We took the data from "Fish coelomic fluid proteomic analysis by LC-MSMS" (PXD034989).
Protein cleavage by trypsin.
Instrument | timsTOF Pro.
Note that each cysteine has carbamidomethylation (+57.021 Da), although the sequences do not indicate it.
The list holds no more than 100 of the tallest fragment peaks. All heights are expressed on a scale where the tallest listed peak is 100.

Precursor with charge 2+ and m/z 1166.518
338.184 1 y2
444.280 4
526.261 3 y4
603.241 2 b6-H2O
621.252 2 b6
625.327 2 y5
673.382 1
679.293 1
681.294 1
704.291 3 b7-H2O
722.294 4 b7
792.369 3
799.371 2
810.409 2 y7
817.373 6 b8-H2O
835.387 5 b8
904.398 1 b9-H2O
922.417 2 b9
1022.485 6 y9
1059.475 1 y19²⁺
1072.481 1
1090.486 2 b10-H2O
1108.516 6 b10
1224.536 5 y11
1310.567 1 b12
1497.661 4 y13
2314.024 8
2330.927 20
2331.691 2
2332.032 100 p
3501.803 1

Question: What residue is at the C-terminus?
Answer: Arginine (R)

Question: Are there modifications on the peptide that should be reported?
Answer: None to report.

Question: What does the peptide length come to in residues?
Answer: 21 residues long.

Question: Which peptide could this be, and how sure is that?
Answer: VDSTSMTISWDSPDGQVTSYR [99%]

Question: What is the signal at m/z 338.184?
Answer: m/z 338.184 is labelled y2, which refers to the last 2 residues (YR), charge 1+.